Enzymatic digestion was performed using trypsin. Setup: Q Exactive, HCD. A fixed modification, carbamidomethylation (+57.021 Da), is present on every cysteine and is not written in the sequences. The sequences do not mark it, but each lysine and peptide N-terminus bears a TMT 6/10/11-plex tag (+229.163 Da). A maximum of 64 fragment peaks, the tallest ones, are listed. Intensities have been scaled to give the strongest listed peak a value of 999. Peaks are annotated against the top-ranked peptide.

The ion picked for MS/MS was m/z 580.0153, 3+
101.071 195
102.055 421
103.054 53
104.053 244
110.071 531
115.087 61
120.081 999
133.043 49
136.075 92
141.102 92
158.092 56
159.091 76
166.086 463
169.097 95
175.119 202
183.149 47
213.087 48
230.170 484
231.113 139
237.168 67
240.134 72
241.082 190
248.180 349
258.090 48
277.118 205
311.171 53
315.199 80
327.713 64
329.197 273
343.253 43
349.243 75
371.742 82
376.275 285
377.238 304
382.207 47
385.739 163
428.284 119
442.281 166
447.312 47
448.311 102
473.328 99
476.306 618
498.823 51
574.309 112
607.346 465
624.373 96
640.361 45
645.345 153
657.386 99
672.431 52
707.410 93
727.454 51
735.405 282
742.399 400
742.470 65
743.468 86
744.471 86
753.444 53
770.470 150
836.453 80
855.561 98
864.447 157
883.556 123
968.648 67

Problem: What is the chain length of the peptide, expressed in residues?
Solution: Length: 14 residues.

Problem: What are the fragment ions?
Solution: {"230.170": "tag ion", "102.055": "immonium E", "742.399": "y_7", "329.197": "b_4++", "175.119": "y_1", "442.281": "b_6++", "385.739": "b_5++", "645.345": "y_6", "770.470": "b_5", "883.556": "b_6", "574.309": "y_5", "657.386": "b_4", "855.561": "a_6", "159.091": "immonium W", "742.470": "a_5", "158.092": "y_1-NH3", "753.444": "b_5-NH3", "498.823": "b_7++", "640.361": "b_4-NH3"}

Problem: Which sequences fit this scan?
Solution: RAAELLLPAAAAWR
Confidence: 0.99

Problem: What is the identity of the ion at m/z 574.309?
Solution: Ion: y_5. m/z: 574.309. Corresponds to the last 5 residues (AAAWR), charge 1+.

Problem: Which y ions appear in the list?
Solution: y1, y5, y6 and y7.

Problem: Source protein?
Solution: Queuosine 5'-phosphate N-glycosylase/hydrolase (QNG1, G3X8U3), residues 30 to 43.